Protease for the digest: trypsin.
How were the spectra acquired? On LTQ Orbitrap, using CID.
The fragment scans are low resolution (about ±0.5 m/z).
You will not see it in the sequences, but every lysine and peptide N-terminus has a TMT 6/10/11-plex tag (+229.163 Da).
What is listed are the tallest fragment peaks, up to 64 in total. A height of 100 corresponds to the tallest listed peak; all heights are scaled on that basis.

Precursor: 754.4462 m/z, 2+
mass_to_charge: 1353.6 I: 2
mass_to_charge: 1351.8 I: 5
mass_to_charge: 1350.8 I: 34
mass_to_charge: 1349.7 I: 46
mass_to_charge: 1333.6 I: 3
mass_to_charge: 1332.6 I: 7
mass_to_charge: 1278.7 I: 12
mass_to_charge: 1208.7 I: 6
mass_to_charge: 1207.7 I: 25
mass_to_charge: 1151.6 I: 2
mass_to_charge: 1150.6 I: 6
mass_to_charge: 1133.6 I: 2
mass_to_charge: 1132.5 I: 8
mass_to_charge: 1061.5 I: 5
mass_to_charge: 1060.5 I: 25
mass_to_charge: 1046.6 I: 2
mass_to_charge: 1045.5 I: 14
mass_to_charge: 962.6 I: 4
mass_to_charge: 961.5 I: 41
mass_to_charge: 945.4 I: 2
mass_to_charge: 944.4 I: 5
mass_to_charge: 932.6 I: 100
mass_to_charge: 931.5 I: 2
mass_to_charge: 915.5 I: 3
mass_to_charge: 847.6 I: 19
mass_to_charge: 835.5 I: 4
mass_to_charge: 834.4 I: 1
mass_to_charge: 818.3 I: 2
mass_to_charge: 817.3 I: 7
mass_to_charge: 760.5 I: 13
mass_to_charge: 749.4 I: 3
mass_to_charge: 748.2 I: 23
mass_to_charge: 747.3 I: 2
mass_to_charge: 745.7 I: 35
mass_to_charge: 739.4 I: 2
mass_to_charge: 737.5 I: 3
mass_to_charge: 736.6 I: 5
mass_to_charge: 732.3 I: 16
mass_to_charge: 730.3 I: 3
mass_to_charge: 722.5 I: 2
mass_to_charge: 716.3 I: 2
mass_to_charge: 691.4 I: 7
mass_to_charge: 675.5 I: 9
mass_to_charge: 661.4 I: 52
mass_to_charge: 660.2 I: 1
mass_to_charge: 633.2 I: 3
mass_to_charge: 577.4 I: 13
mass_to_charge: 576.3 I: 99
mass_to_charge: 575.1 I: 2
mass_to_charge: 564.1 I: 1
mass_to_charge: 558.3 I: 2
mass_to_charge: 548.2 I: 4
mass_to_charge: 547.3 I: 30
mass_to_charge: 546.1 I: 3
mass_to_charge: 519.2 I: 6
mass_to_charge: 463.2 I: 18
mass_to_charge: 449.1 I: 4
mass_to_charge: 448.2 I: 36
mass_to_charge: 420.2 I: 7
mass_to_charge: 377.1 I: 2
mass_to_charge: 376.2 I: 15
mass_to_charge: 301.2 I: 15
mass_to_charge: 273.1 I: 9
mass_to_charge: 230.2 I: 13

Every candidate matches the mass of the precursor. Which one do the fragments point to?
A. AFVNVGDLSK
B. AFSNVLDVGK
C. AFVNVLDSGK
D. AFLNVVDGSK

A
Matched b and y fragment ions: 18 for A, 8 for B, 12 for C and 9 for D.

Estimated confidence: 99%
Fragment ions:
ion	m/z
y1	376.2
y2	463.2
y3	576.3
y4	691.4
y5	748.2
y6	847.6
y7	961.5
y8	1060.5
y9	1207.7
b1	301.2
b2	448.2
b3	547.3
b4	661.4
b5	760.5
b6	817.3
b8	1045.5
b9	1132.5
y5-H2O	730.3
y7-NH3	944.4
b7-NH3	915.5
a1	273.1
a2	420.2
a3	519.2
a4	633.2
a5	732.3
parent-H2O++	745.7
y1 isotope	377.1
b2 isotope	449.1
b3 isotope	548.2
y3 isotope	577.4
y5 isotope	749.4
b6 isotope	818.3
y7-NH3 isotope	945.4
y7 isotope	962.6
b8 isotope	1046.6
y8 isotope	1061.5
b9 isotope	1133.6
y9 isotope	1208.7